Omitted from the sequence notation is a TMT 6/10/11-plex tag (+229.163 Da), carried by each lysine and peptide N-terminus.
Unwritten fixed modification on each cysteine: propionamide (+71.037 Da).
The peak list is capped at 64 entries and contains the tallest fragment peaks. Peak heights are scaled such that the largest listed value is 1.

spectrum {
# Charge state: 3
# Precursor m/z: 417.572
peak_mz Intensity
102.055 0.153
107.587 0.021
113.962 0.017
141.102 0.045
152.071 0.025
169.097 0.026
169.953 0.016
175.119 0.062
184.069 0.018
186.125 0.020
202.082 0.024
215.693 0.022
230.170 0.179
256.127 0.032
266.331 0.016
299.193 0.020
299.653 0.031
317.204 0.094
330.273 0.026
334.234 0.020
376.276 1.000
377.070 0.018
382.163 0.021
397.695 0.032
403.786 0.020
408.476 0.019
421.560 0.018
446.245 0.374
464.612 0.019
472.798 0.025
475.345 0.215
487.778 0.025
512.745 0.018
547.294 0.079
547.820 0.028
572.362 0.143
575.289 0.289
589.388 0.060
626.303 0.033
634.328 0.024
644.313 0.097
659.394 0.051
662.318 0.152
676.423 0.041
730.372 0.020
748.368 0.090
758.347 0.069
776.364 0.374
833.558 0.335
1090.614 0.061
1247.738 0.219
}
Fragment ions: 376.28 = y1 +K | 475.35 = y2 +V | 589.39 = y3 +N | 676.42 = y4 +S | 317.20 = b1 +S | 446.25 = b2 +E | 575.29 = b3 +E | 662.32 = b4 +S | 776.36 = b5 +N | 572.36 = y3-NH3 | 659.39 = y4-NH3 | 644.31 = b4-H2O | 758.35 = b5-H2O | 547.29 = a3 | 634.33 = a4 | 748.37 = a5 | 202.08 = int SN | 102.06 = immonium E | 230.17 = cleaved tag
Assignment: SEESNVK
ID confidence: 99%
Calculated monoisotopic mass: 1249.6920 Da
Explained intensity: 73%
Bonds covered: 6 of 6
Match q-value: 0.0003
Source protein: Breast carcinoma-amplified sequence 1 homolog (Bcas1, Q80YN3)
Position in protein: 504-510
Observed mass: 1249.694 Da

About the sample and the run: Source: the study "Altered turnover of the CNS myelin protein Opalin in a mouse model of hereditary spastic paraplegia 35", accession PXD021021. organism=Mus musculus. Myelin purified from brain by sucrose gradient; acetone precipitation, DTT reduction, acrylamide alkylation, trypsin digestion, TMTsixplex labelling, OFFGEL fractionation (12 fractions), StageTip desalting; Easy-nLC C18 60 min gradient, Orbitrap Velos HCD top10. Conditions of this sample: material: brain myelin; mixed conditions: wild type and FA2H knockout at 6, 13 and 17 months. Proteolysis was carried out with trypsin. Mass spectrometer: LTQ Orbitrap Velos. Fragment m/z values are singly charged equivalents where a charge could be assigned, and as recorded otherwise.